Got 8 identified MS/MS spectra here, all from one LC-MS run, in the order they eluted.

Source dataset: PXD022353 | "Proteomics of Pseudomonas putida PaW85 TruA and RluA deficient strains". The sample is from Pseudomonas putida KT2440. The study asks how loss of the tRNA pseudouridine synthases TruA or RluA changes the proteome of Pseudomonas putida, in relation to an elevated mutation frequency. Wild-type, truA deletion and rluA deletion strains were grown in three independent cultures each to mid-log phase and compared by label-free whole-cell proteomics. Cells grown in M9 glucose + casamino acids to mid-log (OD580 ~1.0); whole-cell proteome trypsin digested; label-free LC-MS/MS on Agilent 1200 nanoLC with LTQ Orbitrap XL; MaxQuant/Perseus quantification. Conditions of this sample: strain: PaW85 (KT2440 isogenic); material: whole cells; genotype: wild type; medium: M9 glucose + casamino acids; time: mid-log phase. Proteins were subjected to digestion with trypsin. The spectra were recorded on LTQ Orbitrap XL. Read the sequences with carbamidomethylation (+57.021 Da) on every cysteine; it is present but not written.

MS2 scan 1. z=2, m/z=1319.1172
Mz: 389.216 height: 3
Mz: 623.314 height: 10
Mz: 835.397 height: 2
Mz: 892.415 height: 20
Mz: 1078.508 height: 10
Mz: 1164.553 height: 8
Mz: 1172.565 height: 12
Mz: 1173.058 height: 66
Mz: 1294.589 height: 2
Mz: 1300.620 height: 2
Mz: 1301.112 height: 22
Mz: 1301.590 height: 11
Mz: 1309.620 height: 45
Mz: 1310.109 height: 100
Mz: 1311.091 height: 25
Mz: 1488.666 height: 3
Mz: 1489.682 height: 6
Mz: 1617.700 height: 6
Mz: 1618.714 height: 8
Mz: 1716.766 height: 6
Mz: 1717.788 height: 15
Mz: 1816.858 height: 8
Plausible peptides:
1. QYPQTTTTVEGHTDSVGPDAYNQK (prob. 90%)
What each peak is: y3 (389.216), y5 (623.314), y7 (835.397), y8 (892.415), y10 (1078.508), y12 (1294.589), y14 (1488.666), y15 (1617.700), y16 (1716.766), y22-H2O++ (1164.553), p-H2O++ (1310.109), y15 M+1 (1618.714)

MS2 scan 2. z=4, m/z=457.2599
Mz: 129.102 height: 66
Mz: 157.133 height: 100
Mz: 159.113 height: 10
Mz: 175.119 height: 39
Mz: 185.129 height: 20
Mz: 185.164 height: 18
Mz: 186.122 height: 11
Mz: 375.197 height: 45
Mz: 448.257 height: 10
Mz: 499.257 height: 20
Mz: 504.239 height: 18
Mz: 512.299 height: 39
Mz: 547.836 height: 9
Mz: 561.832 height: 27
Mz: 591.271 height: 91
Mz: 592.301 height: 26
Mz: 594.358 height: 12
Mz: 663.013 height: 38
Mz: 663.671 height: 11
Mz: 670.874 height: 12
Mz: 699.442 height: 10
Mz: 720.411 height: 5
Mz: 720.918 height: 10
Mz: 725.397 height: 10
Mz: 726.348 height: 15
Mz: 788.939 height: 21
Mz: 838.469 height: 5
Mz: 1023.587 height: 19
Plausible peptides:
1. GKLVSRPVGEVLSEAER (prob. 90%)
What each peak is: y1 (175.119), y3 (375.197), y4 (504.239), y5 (591.271), b2 (186.122), b10 (1023.587), b10++ (512.299), b11++ (561.832)

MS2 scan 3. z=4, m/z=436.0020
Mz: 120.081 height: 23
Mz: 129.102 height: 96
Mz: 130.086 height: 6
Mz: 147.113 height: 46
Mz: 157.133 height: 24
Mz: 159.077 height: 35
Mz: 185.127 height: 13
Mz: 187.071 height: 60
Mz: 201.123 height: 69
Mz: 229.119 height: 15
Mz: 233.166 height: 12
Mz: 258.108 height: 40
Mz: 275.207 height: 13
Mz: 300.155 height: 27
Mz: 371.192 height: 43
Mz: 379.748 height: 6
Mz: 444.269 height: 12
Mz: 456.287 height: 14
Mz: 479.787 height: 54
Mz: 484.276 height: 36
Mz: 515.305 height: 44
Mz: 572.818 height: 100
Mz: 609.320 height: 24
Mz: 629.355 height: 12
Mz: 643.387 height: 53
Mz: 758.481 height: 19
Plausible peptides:
1. LAGELLDAAEGKGAAVKK (prob. 99%)
What each peak is: y1 (147.113), y2 (275.207), y8 (758.481), y8++ (379.748), y9++ (444.269), y10++ (479.787), y11++ (515.305), y12++ (572.818), y13++ (629.355), b2 (185.127), b4 (371.192), b5 (484.276), y1-H2O (129.102), y1-NH3 (130.086), a2 (157.133), int GE-CO (159.077), int GE (187.071), int LD-CO (201.123), int LD (229.119), int AGE (258.108), int GEL (300.155)

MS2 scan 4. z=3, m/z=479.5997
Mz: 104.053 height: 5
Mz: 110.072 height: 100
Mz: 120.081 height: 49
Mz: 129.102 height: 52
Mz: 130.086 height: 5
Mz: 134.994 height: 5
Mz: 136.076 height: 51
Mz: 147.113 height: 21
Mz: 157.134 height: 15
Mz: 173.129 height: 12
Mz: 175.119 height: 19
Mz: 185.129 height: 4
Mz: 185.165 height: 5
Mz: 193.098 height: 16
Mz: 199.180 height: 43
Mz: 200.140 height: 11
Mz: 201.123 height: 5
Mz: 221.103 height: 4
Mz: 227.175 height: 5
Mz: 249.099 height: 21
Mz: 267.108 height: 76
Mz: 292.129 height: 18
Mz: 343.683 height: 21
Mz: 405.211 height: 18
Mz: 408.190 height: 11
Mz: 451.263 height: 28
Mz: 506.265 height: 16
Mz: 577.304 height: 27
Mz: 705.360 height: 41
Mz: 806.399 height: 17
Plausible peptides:
1. LLGYALTGAAVMEK (prob. 90%)
What each peak is: y1 (147.113), y4 (506.265), y5 (577.304), y7 (705.360), b2 (227.175), y1-H2O (129.102), y1-NH3 (130.086), a2 (199.180), int GYA (292.129), int LGYA (405.211), immonium M (104.053), immonium Y (136.076)

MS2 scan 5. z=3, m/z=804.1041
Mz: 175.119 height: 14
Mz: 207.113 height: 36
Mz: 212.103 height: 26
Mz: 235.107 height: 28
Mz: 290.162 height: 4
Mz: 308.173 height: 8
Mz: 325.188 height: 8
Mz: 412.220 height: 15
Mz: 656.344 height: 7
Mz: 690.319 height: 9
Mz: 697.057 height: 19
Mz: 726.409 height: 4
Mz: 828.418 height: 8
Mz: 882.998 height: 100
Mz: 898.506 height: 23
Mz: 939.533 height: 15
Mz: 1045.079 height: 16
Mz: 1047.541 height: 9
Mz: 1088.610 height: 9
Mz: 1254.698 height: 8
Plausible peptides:
1. SFSPNLPSNLVLDKPVNGPLSSK (prob. 90%)
What each peak is: y9 (898.506), y12 (1254.698), y17++ (882.998), y18++ (939.533), y20++ (1045.079), y20+++ (697.057), y21++ (1088.610), b2 (235.107), a2 (207.113), int PN (212.103), int PNL (325.188), int SPNL (412.220)

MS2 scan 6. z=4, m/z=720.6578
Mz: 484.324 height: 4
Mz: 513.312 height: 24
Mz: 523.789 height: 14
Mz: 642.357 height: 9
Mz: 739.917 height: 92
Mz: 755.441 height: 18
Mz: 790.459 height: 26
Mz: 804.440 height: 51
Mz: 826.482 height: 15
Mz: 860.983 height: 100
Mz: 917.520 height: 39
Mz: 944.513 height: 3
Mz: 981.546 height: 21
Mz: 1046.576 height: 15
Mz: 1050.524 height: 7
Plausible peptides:
1. LAHLVNAAQQLLEPERIEQIELVPR (prob. 90%)
What each peak is: y4 (484.324), y12++ (739.917), y13++ (804.440), y14++ (860.983), y15++ (917.520), y16++ (981.546), b8 (790.459), b10 (1046.576), b10++ (523.789)
Apparently also in the isolation window: LQHLDSGVAEVALALEPQLR/3 at m/z 720.40, with y4 (513.312), y5 (642.357), y6 (755.441), y7 (826.482), b10 (1050.524)

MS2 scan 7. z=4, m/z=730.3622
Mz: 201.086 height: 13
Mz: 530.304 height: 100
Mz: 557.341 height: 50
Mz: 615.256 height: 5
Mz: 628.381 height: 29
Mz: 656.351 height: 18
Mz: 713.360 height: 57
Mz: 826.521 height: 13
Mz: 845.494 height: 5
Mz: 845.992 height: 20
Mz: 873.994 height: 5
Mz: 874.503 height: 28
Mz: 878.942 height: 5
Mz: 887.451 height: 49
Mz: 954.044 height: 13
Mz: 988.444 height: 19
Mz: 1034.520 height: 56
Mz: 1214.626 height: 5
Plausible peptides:
1. EAYHNPYLLAEVDQQLFGSDAPVVSR (prob. 90%)
What each peak is: y5 (557.341), y6 (628.381), y9 (887.451), y10 (1034.520), b2 (201.086), b5 (615.256), b8 (988.444)

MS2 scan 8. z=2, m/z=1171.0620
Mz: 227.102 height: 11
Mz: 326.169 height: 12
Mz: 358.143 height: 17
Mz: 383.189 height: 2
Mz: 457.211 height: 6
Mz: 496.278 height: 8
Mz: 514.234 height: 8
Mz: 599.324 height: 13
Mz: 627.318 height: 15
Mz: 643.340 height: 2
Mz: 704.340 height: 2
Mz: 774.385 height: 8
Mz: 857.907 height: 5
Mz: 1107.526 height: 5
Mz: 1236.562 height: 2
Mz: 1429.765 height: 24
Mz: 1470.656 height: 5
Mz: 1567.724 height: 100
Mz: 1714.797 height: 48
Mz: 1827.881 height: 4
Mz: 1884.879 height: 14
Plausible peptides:
1. MPEVGIFPAYEANAFATGWNR (prob. 90%)
What each peak is: y6 (704.340), y10 (1107.526), y11 (1236.562), y13 (1470.656), y14 (1567.724), y15 (1714.797), y15++ (857.907), y16 (1827.881), y17 (1884.879), b3 (358.143), b4 (457.211), b5 (514.234), b6 (627.318), b7 (774.385), a6 (599.324), int PE (227.102), int PEV (326.169), int PEVGI (496.278), int PEVGIF (643.340)